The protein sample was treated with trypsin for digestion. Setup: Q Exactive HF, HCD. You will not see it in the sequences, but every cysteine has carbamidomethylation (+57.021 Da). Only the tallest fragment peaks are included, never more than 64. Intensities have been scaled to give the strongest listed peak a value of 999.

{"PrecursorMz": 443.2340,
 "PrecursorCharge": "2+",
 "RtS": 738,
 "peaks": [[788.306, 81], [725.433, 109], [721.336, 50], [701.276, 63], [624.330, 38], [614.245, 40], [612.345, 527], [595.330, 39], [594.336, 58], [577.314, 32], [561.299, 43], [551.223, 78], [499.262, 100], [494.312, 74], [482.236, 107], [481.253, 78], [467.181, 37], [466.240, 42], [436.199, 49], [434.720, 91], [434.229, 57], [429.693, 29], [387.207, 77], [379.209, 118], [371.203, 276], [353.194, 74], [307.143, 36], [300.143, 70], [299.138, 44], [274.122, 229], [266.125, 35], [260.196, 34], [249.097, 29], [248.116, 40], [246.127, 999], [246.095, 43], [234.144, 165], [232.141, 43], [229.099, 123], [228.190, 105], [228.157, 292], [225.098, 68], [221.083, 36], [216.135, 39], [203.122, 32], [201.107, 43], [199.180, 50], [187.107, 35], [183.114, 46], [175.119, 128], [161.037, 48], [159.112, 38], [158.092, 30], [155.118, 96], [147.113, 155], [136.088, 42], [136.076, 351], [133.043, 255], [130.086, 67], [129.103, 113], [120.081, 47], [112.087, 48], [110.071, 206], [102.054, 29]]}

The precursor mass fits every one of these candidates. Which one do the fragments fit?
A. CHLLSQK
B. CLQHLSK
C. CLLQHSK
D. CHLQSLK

Choose C, CLLQHSK. Matched b and y ions per candidate: 2 for A, 5 for B, 8 for C and 3 for D.

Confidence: high, 99%
Fragment assignments:
246.127: a2
612.345: y5
371.203: y3
133.043: a1
274.122: b2
110.071: H immonium
234.144: y2
147.113: y1
379.209: int(LQH)
129.103: y1-H2O
725.433: y6
482.236: y4-NH3
499.262: y4
434.720: p-NH3²⁺
481.253: y4-H2O
387.207: b3
353.194: y3-H2O
225.098: int(HS)
130.086: y1-NH3
594.336: y5-H2O
434.229: p-H2O²⁺
466.240: int(LQHS)
216.135: y2-H2O
266.125: int(QH)